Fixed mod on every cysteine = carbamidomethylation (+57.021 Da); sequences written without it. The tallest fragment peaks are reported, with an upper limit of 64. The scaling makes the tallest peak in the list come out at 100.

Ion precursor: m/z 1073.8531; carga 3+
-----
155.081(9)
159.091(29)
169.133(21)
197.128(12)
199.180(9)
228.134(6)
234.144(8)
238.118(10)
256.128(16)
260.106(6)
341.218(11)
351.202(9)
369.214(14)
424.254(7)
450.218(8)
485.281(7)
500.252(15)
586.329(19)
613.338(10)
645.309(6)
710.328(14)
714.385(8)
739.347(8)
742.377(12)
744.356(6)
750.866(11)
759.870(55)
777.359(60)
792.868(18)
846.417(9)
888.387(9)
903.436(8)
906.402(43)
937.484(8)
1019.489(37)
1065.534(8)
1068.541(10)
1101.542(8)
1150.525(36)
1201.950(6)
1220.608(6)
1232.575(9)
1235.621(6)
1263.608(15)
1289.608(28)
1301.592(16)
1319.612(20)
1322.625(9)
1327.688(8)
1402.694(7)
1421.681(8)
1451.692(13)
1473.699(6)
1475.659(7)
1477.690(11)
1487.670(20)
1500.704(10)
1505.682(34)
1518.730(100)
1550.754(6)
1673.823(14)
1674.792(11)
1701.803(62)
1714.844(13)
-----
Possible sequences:
1) LIDYGFHGPTMSWPVPGTLMIEPTESESK, 0.99
PTMs: none | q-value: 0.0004
Fragment annotation: 1518.730 (y14) | 1701.803 (b15) | 777.359 (y7) | 759.870 (y14^2) | 906.402 (y8) | 1019.489 (y9) | 1150.525 (y10) | 1505.682 (b13) | 159.091 (W immonium) | 169.133 (int PV-CO) | 1487.670 (b13-H2O) | 1319.612 (b12) | 792.868 (b14-H2O^2) | 256.128 (int GPT) | 1301.592 (b12-H2O) | 1263.608 (y11) | 500.252 (int PGTLM) | 369.214 (int PGTL) | 1714.844 (y16) | 197.128 (int PV) | 1477.690 (a13) | 750.866 (y14-H2O^2) | 613.338 (int PGTLMI) | 238.118 (int GPT-H2O) | 155.081 (int GP) | 199.180 (a2) | 888.387 (y8-H2O) | 351.202 (int PVPG) | 1232.575 (b11) | 846.417 (b7) | 450.218 (y4) | 234.144 (y2) | 1101.542 (b10) | 1421.681 (y13) | 903.436 (b8)

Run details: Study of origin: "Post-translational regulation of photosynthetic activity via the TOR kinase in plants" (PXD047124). Taxon: Nicotiana benthamiana. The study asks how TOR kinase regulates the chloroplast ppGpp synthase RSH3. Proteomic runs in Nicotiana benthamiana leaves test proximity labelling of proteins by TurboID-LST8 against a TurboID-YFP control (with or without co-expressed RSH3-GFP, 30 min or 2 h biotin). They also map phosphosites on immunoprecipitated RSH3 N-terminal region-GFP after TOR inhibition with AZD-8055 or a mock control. Sample conditions: material: leaf; treatment: AZD-8055 (TOR inhibitor); dose: 10 µM. Digestion protease: trypsin. Which instrument and fragmentation? Q Exactive and HCD.